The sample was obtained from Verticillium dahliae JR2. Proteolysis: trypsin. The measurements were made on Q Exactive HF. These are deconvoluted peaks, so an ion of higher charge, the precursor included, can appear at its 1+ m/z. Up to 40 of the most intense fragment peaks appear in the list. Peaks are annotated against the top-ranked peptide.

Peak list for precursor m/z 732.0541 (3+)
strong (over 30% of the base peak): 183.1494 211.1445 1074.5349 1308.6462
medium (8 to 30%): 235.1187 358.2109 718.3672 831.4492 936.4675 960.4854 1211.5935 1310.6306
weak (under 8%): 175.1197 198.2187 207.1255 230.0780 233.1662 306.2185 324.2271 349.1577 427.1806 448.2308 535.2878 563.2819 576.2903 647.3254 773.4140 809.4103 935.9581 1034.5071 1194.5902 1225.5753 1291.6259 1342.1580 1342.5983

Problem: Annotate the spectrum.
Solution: 175.12 [y1]; 183.15 [a2]; 207.13 [PH-CO internal]; 211.14 [b2]; 235.12 [PH internal]; 306.22 [b3-H2O]; 324.23 [b3]; 358.21 [PIF internal]; 448.23 [y3]; 576.29 [y4]; 647.33 [y5]; 718.37 [y6]; 773.41 [b8]; 831.45 [y7]; 935.96 [y17 2+]; 960.49 [y8]; 1074.53 [y9]; 1194.59 [y10-NH3]; 1211.59 [y10]; 1291.63 [y11-NH3]; 1308.65 [y11]

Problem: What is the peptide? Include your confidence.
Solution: IPIFSSAGLPHNEIAAQIC[Carbamidomethyl]R (prob. 99%)

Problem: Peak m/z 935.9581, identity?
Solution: mz=935.9581; ion=y17 2+; description=the last 17 residues (FSSAGLPHNEIAAQICR), charge 2+

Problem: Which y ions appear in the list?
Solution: y1, y3, y4, y5, y6, y7, y8, y9, y10, y11 and y17.